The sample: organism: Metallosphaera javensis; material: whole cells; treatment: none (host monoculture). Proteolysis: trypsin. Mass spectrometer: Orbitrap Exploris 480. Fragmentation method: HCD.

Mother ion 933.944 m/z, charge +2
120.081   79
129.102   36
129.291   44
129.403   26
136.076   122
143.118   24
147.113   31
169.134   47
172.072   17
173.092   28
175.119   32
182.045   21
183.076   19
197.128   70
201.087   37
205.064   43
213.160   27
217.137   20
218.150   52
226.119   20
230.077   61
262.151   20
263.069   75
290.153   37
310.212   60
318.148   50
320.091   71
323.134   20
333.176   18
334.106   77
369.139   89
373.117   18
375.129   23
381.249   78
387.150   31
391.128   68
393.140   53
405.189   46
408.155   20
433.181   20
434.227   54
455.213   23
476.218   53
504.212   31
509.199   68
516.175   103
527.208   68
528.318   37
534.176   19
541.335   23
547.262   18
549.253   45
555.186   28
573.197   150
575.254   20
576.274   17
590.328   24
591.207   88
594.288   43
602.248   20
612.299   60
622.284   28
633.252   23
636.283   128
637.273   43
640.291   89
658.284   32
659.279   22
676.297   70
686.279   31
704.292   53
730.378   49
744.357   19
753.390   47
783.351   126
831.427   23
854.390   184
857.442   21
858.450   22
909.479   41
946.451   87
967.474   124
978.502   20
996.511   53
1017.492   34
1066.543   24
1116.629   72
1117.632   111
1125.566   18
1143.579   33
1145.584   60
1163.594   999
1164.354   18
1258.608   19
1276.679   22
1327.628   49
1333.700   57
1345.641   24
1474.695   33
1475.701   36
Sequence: unidentified
Precursor neutral mass: 1865.873 Da